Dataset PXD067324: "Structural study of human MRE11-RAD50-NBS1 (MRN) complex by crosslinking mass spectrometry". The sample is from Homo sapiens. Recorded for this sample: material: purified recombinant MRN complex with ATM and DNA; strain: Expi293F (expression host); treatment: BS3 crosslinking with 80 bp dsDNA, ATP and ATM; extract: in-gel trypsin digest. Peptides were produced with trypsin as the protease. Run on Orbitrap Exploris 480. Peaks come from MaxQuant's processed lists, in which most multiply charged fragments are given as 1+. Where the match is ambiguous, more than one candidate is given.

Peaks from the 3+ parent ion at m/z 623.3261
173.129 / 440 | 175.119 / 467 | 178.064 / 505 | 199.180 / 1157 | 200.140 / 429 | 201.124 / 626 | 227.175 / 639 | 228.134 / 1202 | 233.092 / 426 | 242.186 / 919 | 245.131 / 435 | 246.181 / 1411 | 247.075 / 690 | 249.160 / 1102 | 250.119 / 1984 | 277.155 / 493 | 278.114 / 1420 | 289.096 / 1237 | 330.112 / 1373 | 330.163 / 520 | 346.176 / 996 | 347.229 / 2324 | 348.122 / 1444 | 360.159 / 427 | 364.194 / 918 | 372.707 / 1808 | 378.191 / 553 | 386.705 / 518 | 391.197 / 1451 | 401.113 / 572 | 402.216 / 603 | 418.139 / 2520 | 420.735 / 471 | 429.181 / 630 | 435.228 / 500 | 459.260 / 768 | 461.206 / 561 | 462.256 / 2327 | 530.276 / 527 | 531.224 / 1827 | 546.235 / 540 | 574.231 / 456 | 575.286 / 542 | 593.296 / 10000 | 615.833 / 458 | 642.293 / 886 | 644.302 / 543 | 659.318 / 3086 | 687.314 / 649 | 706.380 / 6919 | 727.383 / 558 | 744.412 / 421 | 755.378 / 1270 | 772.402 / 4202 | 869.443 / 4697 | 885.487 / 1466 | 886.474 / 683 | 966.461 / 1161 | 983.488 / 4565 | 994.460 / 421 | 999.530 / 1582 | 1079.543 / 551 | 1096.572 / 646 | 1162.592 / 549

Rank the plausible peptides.
1) LKC(cam)QELLNYIMDTVK	very strong

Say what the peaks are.
173.129	int(TV-CO)
199.180	int(LL-CO)
200.140	int(LN-CO)
201.124	int(TV)
227.175	int(LL)
228.134	int(LN)
242.186	b_2
245.131	int(IM)
246.181	y_2
247.075	int(MD)
249.160	int(YI-CO)
250.119	int(NY-CO)
277.155	int(YI)
278.114	int(NY)
289.096	int(C(cam)Q)
330.112	int(MDT-H2O)
330.163	b_5(2+)
347.229	y_3
348.122	int(MDT)
360.159	int(IMD)
378.191	b_6-NH3(2+)
386.705	b_6(2+)
391.197	int(LNY)
402.216	b_3
418.139	int(C(cam)QE)
435.228	y_7(2+)
461.206	int(IMDT)
462.256	y_4
530.276	b_4
531.224	int(C(cam)QEL)
546.235	int(KC(cam)QE)
575.286	y_5-H2O
593.296	y_5
642.293	b_5-NH3
659.318	b_5
706.380	y_6
744.412	a_6
755.378	b_6-NH3
772.402	b_6
869.443	y_7
885.487	b_7
966.461	y_8-NH3
983.488	y_8
999.530	b_8
1079.543	y_9-NH3
1096.572	y_9
1162.592	b_9

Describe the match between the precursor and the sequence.
The calculated m/z comes out at 623.3267, for an error of -1.0 ppm.